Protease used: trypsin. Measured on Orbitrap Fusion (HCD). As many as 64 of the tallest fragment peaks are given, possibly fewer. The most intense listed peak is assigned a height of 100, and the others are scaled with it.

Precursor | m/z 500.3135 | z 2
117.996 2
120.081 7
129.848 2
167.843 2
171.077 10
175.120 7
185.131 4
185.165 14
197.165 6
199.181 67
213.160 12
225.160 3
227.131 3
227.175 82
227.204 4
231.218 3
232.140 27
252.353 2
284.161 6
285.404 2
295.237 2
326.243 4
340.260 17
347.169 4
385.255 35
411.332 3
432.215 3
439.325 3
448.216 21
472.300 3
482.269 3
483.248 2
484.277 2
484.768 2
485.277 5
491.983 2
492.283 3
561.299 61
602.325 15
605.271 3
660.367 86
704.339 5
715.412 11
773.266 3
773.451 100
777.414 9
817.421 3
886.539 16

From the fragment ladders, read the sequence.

The precursor appears at m/z 500.3135 with charge 2+; its neutral mass is 998.612 Da.

y series, read from the C-terminus, beginning at water plus a proton (19.018):
y1 175.120: +156.102 = R
y2 232.140: +57.020 = G
y3 347.169: +115.029 = D
y4 448.216: +101.047 = T
y5 561.299: +113.083 = L/I
y6 660.367: +99.068 = V
y7 773.451: +113.084 = L/I
y8 886.539: +113.088 = L/I
Step from the last y ion to MH+: 113.08 = L/I

b series read N-terminus first; origin at a proton (1.007):
b2 227.175: +226.168 = perhaps L/I + L/I
b3 340.260: +113.085 = L/I
b4 439.325: +99.065 = V

We match the spectrum to ILIVITDGR, calculated mass 998.612 Da. These steps cannot tell L from I.

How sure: 0.99
Annotation:
- y1, 175.120
- internal IV-CO, 185.165
- a2, 199.181
- internal IV, 213.160
- b2, 227.175
- y2, 232.140
- internal LIV, 326.243
- b3, 340.260
- y3, 347.169
- a4, 411.332
- b4, 439.325
- y4, 448.216
- y5, 561.299
- y6, 660.367
- y7, 773.451
- y8, 886.539